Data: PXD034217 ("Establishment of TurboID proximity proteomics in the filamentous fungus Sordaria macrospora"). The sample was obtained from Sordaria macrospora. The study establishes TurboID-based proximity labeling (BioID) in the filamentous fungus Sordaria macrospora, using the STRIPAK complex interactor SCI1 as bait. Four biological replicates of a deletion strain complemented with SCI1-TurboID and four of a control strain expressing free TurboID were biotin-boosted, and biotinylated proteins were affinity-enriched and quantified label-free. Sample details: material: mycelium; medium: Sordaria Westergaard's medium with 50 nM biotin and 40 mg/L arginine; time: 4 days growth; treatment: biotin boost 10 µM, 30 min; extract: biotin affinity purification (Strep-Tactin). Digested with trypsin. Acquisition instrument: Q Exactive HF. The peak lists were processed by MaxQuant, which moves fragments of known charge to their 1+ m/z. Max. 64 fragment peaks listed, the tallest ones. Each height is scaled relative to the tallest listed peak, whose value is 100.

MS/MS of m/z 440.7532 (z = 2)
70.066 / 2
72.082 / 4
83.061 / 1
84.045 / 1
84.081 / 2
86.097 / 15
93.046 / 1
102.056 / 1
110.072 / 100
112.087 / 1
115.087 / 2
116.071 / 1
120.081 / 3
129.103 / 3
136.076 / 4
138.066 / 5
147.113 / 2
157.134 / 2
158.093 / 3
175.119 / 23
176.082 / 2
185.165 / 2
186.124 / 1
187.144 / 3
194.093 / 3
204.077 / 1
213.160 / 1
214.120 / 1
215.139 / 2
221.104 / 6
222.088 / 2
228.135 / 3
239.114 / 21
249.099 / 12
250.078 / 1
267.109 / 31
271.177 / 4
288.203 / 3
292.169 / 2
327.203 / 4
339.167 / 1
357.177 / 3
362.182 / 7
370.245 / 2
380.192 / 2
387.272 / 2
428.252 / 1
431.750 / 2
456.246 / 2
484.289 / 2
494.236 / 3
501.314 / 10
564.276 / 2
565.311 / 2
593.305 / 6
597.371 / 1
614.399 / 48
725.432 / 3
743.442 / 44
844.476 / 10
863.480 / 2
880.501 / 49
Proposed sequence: HEIVNLR
P(correct): 0.55
Competing matches: EHINVLR (prob. 0.15); EHIVNLR (prob. 0.05); other (prob. 0.25)
Two adjacent residues could be the other way round.
Measured neutral mass: 879.492 Da
Peak identities for the first candidate: 175.119 y1, 288.203 y2, 501.314 y4, 614.399 y5, 743.442 y6, 267.109 b2, 380.192 b3, 593.305 b5, 158.093 y1-17, 271.177 y2-17, 484.289 y4-17, 597.371 y5-17, 725.432 y6-18, 249.099 b2-18, 362.182 b3-18, 239.114 a2, 565.311 a5, 431.750 prec-18^2+, 880.501 prec, 185.165 internal-IV-28, 186.124 internal-VN-28, 213.160 internal-IV, 214.120 internal-VN, 228.135 internal-NL, 327.203 internal-IVN, 456.246 internal-EIVN, 72.082 Imm-V, 84.045 Imm-E-18, 86.097 Imm-L/I, 102.056 Imm-E, 110.072 Imm-H, 112.087 Imm-R-17